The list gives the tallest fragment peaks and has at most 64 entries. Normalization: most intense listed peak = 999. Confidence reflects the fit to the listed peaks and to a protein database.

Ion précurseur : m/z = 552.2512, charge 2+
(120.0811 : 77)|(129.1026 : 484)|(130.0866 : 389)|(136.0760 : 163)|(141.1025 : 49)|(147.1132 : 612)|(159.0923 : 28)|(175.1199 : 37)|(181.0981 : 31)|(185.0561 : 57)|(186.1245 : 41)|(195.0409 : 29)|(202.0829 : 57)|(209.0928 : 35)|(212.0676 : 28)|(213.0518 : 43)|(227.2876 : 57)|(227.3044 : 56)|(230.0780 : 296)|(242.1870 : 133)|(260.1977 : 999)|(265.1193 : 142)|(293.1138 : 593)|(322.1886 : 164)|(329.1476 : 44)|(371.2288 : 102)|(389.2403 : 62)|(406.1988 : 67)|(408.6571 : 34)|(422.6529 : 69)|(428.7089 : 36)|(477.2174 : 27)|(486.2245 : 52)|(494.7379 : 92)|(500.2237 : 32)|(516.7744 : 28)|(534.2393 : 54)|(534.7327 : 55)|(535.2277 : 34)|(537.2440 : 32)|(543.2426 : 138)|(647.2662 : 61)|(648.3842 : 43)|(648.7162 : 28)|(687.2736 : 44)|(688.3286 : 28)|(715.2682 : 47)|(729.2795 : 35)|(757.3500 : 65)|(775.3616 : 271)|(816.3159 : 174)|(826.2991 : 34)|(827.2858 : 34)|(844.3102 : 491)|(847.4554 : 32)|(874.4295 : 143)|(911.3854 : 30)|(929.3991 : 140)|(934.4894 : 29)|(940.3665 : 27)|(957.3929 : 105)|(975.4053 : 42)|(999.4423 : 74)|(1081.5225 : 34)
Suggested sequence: no confident match

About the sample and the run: The sample material stems from Arabidopsis thaliana. The proteins had been digested by trypsin. The peptide ions were fragmented by HCD; the mass spectrometer was Orbitrap Exploris 480.